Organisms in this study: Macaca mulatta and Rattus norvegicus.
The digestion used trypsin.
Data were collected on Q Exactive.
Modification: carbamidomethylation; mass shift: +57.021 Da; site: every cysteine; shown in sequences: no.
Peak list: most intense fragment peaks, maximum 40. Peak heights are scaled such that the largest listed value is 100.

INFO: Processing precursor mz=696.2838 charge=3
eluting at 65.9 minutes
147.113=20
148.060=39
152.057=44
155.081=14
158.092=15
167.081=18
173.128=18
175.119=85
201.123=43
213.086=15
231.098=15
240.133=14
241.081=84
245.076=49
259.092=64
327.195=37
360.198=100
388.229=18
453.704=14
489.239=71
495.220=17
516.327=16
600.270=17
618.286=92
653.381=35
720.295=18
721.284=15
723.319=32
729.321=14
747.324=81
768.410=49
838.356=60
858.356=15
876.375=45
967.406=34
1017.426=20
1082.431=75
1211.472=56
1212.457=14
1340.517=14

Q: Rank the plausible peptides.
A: DLIHDQ(deam)DEDEEEEEGQR
How sure: probable, 90%
Alternatives: none in contention

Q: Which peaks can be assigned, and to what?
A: y1-NH3 (158.092), y1 (175.119), a2 (201.123), EE-CO internal (231.098), b4++ (240.133), EE-H2O internal (241.081), DQ(deam) internal (245.076), EE internal (259.092), y3 (360.198), y4 (489.239), IHDQ(deam) internal (495.220), y5-H2O (600.270), y5 (618.286), b6 (723.319), y6-H2O (729.321), y6 (747.324), b7 (838.356), y7-H2O (858.356), y7 (876.375), b8 (967.406), b9 (1082.431), b10 (1211.472), b11 (1340.517)